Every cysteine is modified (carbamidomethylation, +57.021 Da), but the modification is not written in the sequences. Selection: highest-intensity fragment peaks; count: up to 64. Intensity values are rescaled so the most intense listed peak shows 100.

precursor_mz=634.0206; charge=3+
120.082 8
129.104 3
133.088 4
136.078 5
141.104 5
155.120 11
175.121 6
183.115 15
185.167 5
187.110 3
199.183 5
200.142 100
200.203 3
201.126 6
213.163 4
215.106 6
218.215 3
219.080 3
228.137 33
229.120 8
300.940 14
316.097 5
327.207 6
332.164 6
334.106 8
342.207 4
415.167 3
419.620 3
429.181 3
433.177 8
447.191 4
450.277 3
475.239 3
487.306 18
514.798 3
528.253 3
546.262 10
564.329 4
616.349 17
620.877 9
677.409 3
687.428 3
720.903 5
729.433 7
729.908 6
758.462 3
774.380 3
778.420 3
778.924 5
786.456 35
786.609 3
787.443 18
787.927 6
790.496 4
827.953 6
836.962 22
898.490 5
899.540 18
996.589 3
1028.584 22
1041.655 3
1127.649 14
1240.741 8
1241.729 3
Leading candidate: NIVDW[+31.9898]LVELGIEPSKR
ID confidence: 90%
Mods: dioxidation on W5; Calculated monoisotopic mass: 1899.0102 Da; Precursor mass error: +15.7 ppm; Bonds covered: 12 of 15; From protein: Tyrosine--tRNA ligase (tyrS, A0AAW9JQI6); Position in protein: 353-368; Taxon: Carnobacterium maltaromaticum
Peak annotations: y(1) (175.121), internal IV-CO (185.167), internal VD-CO (187.110), a(2) (200.142), internal VE-CO (201.126), internal IV (213.163), internal VD (215.106), b(2) (228.137), internal VE (229.120), b(3) (327.207), internal W[+31.9898]L (332.164), internal DW[+31.9898] (334.106), internal LVE (342.207), internal VDW[+31.9898] (433.177), internal DW[+31.9898]L (447.191), y(8)++ (450.277), y(4) (487.306), y(9)++ (514.798), internal IVDW[+31.9898] (546.262), y(10)++ (564.329), y(5) (616.349), y(11)++ (620.877), y(12)-H2O++ (720.903), y(6) (729.433), y(12)++ (729.908), y(13)-H2O++ (778.420), y(13)-H2O++ M+1 (778.924), y(7) (786.456), y(14)-H2O++ (827.953), y(14)++ (836.962), y(8) (899.540), y(9) (1028.584), y(10) (1127.649), y(11) (1240.741)

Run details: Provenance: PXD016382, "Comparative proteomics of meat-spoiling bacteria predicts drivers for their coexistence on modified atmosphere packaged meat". The proteins had been digested by trypsin. The instrument in this experiment was Q Exactive HF-X; ions were fragmented by HCD.